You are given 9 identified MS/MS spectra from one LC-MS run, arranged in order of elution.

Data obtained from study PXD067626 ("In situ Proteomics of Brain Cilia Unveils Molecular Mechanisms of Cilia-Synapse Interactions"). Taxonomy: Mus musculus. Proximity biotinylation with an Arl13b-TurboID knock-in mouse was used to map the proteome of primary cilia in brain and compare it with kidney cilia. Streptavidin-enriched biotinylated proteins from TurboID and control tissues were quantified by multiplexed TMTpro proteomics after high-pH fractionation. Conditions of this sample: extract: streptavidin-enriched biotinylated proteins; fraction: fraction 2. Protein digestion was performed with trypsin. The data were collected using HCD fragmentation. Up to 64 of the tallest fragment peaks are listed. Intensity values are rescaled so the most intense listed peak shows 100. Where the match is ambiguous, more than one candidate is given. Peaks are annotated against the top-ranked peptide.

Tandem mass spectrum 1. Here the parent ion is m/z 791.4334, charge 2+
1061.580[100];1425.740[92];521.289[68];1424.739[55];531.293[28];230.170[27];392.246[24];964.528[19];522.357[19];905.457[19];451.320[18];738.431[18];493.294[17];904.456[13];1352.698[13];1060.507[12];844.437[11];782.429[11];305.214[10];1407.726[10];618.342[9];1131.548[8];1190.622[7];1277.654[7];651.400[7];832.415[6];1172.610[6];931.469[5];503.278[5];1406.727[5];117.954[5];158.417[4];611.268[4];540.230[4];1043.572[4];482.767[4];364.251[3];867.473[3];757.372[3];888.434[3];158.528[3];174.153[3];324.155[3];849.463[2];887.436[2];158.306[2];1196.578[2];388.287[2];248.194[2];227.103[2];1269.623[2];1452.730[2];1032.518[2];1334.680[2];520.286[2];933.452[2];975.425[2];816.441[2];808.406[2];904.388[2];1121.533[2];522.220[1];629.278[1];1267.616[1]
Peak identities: y1 +K[TMTpro] = 451.320 | y2 +A = 522.357 | y3 +E = 651.400 | y4 +S = 738.431 | y5 +E = 867.473 | y6 +P = 964.528 | y6++ = 482.767 | y7 +P = 1061.580 | y7++ = 531.293 | y8 +E = 1190.622 | b1 +[TMTpro]-S = 392.246 | b2 +E = 521.289 | b3 +P = 618.342 | b5 +PE = 844.437 | b6 +S = 931.469 | b7 +E = 1060.507 | b8 +A = 1131.548 | y5-H2O = 849.463 | y7-H2O = 1043.572 | y8-H2O = 1172.610 | b2-H2O = 503.278 | a1 = 364.251 | a2 = 493.294 | a5 = 816.441 | a7 = 1032.518 | parent-H2O++ = 782.429 | internal-EP = 227.103 | internal-EPP = 324.155 | internal-PPESE = 540.230 | internal-PPESEA = 611.268 | tag ion = 305.214
Possible identities:
1. [TMTpro]-SEPPESEAK[TMTpro] (0.99)
Precursor error: -1.3 ppm | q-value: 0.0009 | Source protein: Neural cell adhesion molecule 1 (Ncam1, P13595) | Position in protein: 1084-1092 | Residues the ladder does not order: none

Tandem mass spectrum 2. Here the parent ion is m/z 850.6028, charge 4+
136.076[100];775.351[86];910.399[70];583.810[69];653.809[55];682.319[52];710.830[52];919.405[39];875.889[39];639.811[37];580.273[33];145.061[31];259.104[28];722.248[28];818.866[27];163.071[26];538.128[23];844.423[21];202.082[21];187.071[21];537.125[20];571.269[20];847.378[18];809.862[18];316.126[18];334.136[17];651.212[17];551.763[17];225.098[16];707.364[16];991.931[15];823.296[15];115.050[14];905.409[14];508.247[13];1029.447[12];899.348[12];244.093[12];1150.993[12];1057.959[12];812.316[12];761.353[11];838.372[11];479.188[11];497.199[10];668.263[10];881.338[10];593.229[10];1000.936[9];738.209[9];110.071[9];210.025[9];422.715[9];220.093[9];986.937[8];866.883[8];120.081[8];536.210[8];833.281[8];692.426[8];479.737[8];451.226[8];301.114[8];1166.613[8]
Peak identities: y2 +SG = 163.071 | y3 +G = 220.093 | y5 +GG = 334.136 | y6 +Y = 497.199 | y9 +GGG = 668.263 | y11 +GS = 812.316 | y12 +S = 899.348 | b6 = 707.364 | b7 +H = 844.423 | b7++ = 422.715 | b8++ +G = 451.226 | b9++ +G = 479.737 | b10++ +G = 508.247 | b11++ +S = 551.763 | b12++ +G = 580.273 | b13++ +F = 653.809 | b14++ +G = 682.319 | b15++ +G = 710.830 | b16++ +E = 775.351 | b17++ +S = 818.866 | b18++ +G = 847.378 | b19++ +G = 875.889 | b20++ +S = 919.405 | b21++ +Y = 1000.936 | b22++ +G = 1029.447 | b23++ +G = 1057.959 | b25++ +GE = 1150.993 | y2-H2O = 145.061 | y3-H2O = 202.082 | y4-H2O = 259.104 | y5-H2O = 316.126 | y6-H2O = 479.188 | y7-H2O = 536.210 | y8-H2O = 593.229 | y12-H2O = 881.338 | b12-H2O++ = 571.269 | b17-H2O++ = 809.862 | b18-H2O++ = 838.372 | b19-H2O++ = 866.883 | b20-H2O++ = 910.399 | b21-H2O++ = 991.931 | internal-GG = 115.050 | internal-GE = 187.071 | internal-SH = 225.098 | internal-GGE = 244.093 | internal-GGGE = 301.114 | imm(H) = 110.071 | imm(F) = 120.081 | imm(Y) = 136.076
Possible identities:
1. [TMTpro]-GGSGGSHGGGSGFGGESGGSYGGGEEASGSGGGYGGGSG (0.99)
Precursor error: -1.3 ppm | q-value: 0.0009 | Source protein: Keratin, type I cytoskeletal 9 (KRT9, P35527) | Position in protein: 580-618 | Cleavage: one end was not made by the enzyme | Residues the ladder does not order: G1-S6, G24-E25, E26-A27, G29-S30, S38-G39

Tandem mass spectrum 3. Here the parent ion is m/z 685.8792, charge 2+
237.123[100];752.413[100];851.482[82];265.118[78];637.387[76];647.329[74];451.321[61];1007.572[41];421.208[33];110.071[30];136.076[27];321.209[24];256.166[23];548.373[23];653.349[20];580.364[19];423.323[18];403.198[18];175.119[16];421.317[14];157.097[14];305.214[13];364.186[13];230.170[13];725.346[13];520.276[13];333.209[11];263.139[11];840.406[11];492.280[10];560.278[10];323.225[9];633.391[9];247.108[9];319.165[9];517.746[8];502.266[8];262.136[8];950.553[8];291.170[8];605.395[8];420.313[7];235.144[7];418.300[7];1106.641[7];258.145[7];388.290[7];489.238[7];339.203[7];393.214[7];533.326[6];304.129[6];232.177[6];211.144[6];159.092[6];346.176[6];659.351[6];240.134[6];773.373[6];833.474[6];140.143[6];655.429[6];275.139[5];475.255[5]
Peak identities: y1 +K[TMTpro] = 451.321 | y2 +E = 580.364 | y3 +G = 637.387 | y4 +D = 752.413 | y5 +V = 851.482 | y6 +V = 950.553 | y7 +G = 1007.572 | y8 +V = 1106.641 | b2 +TY = 265.118 | b3 +V = 364.186 | b4 +G = 421.208 | b5 +V = 520.276 | y5-H2O = 833.474 | b2-H2O = 247.108 | b3-H2O = 346.176 | b4-H2O = 403.198 | b5-H2O = 502.266 | a2 = 237.123 | a4 = 393.214 | a5 = 492.280 | internal-VG = 157.097 | internal-YV-CO = 235.144 | internal-VGV = 256.166 | internal-YV = 263.139 | imm(Y) = 136.076 | tag ion = 305.214
Possible identities:
1. TYVGVVDGEK[TMTpro] (0.99)
Precursor error: +1.8 ppm | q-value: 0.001 | Source protein: Villin-1 (Vil1, Q62468) | Position in protein: 206-215 | Residues the ladder does not order: T1-Y2

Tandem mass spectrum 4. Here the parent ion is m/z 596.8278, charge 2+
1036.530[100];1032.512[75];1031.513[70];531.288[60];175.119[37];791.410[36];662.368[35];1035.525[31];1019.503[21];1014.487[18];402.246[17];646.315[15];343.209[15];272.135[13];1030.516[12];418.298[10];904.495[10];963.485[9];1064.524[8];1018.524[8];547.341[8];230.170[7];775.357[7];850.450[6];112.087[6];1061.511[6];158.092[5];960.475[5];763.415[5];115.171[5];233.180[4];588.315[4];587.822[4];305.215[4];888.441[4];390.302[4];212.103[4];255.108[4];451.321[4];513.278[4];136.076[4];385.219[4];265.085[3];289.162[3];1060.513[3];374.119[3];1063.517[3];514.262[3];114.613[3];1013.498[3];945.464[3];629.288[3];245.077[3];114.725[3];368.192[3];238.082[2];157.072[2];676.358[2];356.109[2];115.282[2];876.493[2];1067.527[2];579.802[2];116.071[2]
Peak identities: y1 +R = 175.119 | y2 +N = 289.162 | y3 +L = 402.246 | y4 +E = 531.288 | y5 +D = 646.315 | y6 +E = 775.357 | b1 +[TMTpro]-L = 418.298 | b2 +E = 547.341 | b3 +D = 662.368 | b4 +E = 791.410 | b5 +L = 904.495 | y1-NH3 = 158.092 | y2-NH3 = 272.135 | y3-NH3 = 385.219 | y4-H2O = 513.278 | y4-NH3 = 514.262 | y5-NH3 = 629.288 | a1 = 390.302 | a4 = 763.415 | a5 = 876.493 | parent-H2O++ = 587.822 | parent-NH3++ = 588.315 | internal-EDE-H2O = 356.109 | internal-EDE = 374.119 | imm(R-NH3) = 112.087 | tag ion = 305.215
Possible identities:
1. [TMTpro]-LEDELNR (0.95)
Precursor error: -0.8 ppm | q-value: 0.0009 | Residues the ladder does not order: none

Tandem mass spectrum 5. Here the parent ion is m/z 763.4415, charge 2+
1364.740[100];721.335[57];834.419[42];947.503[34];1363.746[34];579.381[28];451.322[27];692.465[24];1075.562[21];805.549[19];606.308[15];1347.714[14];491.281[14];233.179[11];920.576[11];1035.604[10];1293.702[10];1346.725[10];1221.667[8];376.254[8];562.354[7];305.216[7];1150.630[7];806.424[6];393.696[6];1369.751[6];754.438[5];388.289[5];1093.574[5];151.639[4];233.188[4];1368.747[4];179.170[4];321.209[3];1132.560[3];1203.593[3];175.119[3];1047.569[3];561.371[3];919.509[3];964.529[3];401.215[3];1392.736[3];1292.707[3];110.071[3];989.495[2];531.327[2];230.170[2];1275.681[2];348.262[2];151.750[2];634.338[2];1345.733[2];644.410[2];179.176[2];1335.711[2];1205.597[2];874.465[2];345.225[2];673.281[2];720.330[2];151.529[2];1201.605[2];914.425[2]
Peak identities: y1 +K[TMTpro] = 451.322 | y2 +Q = 579.381 | y3 +I = 692.465 | y4 +I = 805.549 | y5 +D = 920.576 | y6 +D = 1035.604 | y7 +D = 1150.630 | b1 +[TMTpro]-A = 376.254 | b2 +D = 491.281 | b3 +D = 606.308 | b4 +D = 721.335 | b5 +I = 834.419 | b6 +I = 947.503 | b7 +Q = 1075.562 | y2-H2O = 561.371 | y2-NH3 = 562.354 | a1 = 348.262 | a5 = 806.424 | a6 = 919.509 | a7 = 1047.569 | parent-H2O++ = 754.438 | tag ion = 305.216
Possible identities:
1. [TMTpro]-ADDDIIQK[TMTpro] (0.99)
Precursor error: +2.6 ppm | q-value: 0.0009 | Source protein: Cordon-bleu protein-like 1 (Cobll1, Q3UMF0) | Position in protein: 1016-1023 | Residues the ladder does not order: none

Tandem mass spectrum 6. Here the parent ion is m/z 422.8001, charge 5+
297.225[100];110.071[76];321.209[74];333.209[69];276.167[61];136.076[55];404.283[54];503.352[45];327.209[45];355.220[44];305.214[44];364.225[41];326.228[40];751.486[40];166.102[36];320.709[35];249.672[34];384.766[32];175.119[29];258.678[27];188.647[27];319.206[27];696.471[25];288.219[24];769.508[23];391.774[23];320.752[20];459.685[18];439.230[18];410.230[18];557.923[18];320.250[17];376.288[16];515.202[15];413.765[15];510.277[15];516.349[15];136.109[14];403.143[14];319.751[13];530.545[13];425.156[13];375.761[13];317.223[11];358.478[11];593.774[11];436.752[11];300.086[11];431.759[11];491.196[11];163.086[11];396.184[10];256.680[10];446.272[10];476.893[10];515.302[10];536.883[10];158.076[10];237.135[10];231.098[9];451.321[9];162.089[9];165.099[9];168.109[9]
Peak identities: y1 +R = 175.119 | y2 +T = 276.167 | y3 +Y = 439.230 | y6++ +EE[Cation:Ca]N = 425.156 | b1 +[TMTpro]-V = 404.283 | b2 +V = 503.352 | b3++ +H = 320.709 | b4++ +S = 364.225 | b6++ +YE = 510.277 | b4-H2O++ = 355.220 | b5-H2O++ = 436.752 | a1 = 376.288 | imm(H) = 110.071 | imm(Y) = 136.076 | tag ion = 305.214
Possible identities:
1. [TMTpro]-VVHSYEELEENYTR with a calcium ion in place of two protons (+37.947 Da) (unlocalised) (0.90)

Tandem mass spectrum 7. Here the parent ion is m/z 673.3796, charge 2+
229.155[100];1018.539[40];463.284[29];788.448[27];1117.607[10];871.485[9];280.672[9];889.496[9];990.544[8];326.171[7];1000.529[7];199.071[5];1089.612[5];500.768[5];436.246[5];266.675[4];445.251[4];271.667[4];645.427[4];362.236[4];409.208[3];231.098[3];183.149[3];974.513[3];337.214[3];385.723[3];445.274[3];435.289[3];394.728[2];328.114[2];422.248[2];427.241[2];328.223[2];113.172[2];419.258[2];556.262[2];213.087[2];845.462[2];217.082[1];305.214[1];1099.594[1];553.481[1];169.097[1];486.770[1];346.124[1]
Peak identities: y2 +PL = 229.155 | y3 +V = 328.223 | b1 +[TMTpro]-G = 362.236 | b2 +T = 463.284 | b5 +PLD = 788.448 | b6 +T = 889.496 | b7 +E = 1018.539 | b8 +V = 1117.607 | b2-H2O = 445.274 | b6-H2O = 871.485 | b7-H2O = 1000.529 | b8-H2O = 1099.594 | a2 = 435.289 | a7 = 990.544 | a8 = 1089.612 | internal-DT-H2O = 199.071 | internal-TE-H2O = 213.087 | internal-DT = 217.082 | internal-TE = 231.098 | internal-PLD = 326.171 | internal-DTE-H2O = 328.114 | internal-DTE = 346.124 | internal-PLDTE = 556.262 | tag ion = 305.214
Possible identities:
1. [TMTpro]-GTPLDTEVPL (0.99)
Precursor error: -1.1 ppm | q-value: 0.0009 | Cleavage: one end was not made by the enzyme | Residues the ladder does not order: P3-D5, P9-L10

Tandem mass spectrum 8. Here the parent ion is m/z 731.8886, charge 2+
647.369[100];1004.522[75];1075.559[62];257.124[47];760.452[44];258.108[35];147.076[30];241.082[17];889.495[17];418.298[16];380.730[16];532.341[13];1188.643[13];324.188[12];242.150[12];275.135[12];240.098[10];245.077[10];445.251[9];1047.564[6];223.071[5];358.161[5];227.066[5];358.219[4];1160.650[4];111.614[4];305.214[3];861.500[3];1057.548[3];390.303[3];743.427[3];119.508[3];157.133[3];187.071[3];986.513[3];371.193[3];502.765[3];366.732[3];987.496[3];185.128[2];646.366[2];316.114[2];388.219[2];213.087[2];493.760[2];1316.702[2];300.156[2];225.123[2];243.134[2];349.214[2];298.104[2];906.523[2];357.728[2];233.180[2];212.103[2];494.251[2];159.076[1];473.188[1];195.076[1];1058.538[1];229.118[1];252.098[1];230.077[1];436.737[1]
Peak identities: y1 +Q = 147.076 | y2 +Q = 275.135 | y3 +L = 388.219 | b1 +[TMTpro]-L = 418.298 | b2 +N = 532.341 | b3 +D = 647.369 | b4 +L = 760.452 | b5 +E = 889.495 | b6 +D = 1004.522 | b7 +A = 1075.559 | b8 +L = 1188.643 | b9 +Q = 1316.702 | y2-H2O = 257.124 | y2-NH3 = 258.108 | y3-NH3 = 371.193 | b4-NH3 = 743.427 | b6-H2O = 986.513 | b6-NH3 = 987.496 | b7-H2O = 1057.548 | b7-NH3 = 1058.538 | a1 = 390.303 | a5 = 861.500 | a7 = 1047.564 | a8 = 1160.650 | internal-AL-CO = 157.133 | internal-DA-CO = 159.076 | internal-AL = 185.128 | internal-DA = 187.071 | internal-LE-H2O = 225.123 | internal-ED-H2O = 227.066 | internal-DL = 229.118 | internal-ND = 230.077 | internal-LQ = 242.150 | internal-LE = 243.134 | internal-ED = 245.077 | internal-EDA-H2O = 298.104 | internal-DAL = 300.156 | internal-EDA = 316.114 | internal-DLE = 358.161 | internal-DLED = 473.188 | tag ion = 305.214
Possible identities:
1. [TMTpro]-LNDLEDALQQ (0.99)
Precursor error: -0.6 ppm | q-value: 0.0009 | Source protein: Keratin, type II cytoskeletal 1 (KRT1, P04264) | Position in protein: 444-453 | Cleavage: one end was not made by the enzyme | Residues the ladder does not order: none

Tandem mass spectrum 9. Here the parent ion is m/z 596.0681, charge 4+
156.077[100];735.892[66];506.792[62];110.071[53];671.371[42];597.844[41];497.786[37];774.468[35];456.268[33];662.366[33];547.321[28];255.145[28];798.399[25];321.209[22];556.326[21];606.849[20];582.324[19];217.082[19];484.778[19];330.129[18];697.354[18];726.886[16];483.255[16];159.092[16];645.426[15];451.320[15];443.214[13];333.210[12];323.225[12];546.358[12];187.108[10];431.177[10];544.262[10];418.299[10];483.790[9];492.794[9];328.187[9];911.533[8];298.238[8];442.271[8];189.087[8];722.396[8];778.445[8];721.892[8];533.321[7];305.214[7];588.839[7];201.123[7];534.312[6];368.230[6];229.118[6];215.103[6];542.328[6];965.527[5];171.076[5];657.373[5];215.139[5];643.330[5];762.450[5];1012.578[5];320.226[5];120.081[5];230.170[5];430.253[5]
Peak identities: y1 +H = 156.077 | y2 +V = 255.145 | y3 +L = 368.230 | y4 +D = 483.255 | y5 +V = 582.324 | y6 +D = 697.354 | y7 +T = 798.399 | b1 +[TMTpro]-L = 418.299 | b2 +Q = 546.358 | b3 +V = 645.426 | b4 +E = 774.468 | b5 +H = 911.533 | b5++ = 456.268 | b6 +T = 1012.578 | b6++ = 506.792 | b7++ +V = 556.326 | b8++ +T = 606.849 | b9++ +E = 671.371 | b10++ +E = 735.892 | b6-H2O++ = 497.786 | b7-H2O++ = 547.321 | b8-H2O++ = 597.844 | b9-H2O++ = 662.366 | b10-H2O++ = 726.886 | internal-DV-CO = 187.108 | internal-TD-CO = 189.087 | internal-TV = 201.123 | internal-DV = 215.103 | internal-IT = 215.139 | internal-TD = 217.082 | internal-VE = 229.118 | internal-VDL = 328.187 | internal-DVD = 330.129 | internal-TDVD = 431.177 | internal-DVDL = 443.214 | imm(H) = 110.071 | tag ion = 305.214
Possible identities:
1. [TMTpro]-LQVEHTVTEEITDVDLVH (0.99)
Precursor error: -0.6 ppm | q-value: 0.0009 | Cleavage: one end was not made by the enzyme | Residues the ladder does not order: none